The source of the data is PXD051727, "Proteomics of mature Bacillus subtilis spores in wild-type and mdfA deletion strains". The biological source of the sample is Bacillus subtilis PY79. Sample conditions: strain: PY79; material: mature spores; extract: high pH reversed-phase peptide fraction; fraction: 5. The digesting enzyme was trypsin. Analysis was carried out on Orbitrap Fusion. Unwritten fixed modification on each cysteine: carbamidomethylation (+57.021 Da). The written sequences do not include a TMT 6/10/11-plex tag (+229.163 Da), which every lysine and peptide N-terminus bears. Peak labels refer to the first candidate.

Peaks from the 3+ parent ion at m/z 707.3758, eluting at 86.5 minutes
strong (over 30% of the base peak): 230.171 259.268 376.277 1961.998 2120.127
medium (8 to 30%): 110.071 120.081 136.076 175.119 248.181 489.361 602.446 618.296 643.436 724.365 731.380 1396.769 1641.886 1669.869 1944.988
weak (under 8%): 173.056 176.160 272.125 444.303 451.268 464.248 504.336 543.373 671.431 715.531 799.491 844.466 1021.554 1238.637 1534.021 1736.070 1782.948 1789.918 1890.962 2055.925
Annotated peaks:
* 175.119 = y1
* 451.268 = y3
* 724.365 = y6
* 1789.918 = y15
* 444.303 = b2
* 543.373 = b3
* 671.431 = b4
* 799.491 = b5
* 1396.769 = b10
* 1669.869 = b13
* 1782.948 = b14
* 643.436 = a4
* 2120.127 = precursor
* 136.076 = imm. Y
* 230.171 = tag ion
Likeliest peptide: TLVQQYLLADSGELYR + a sodium ion in place of a proton (+21.982 Da) (site open)
How sure: 0.90
Taxon: Bacillus subtilis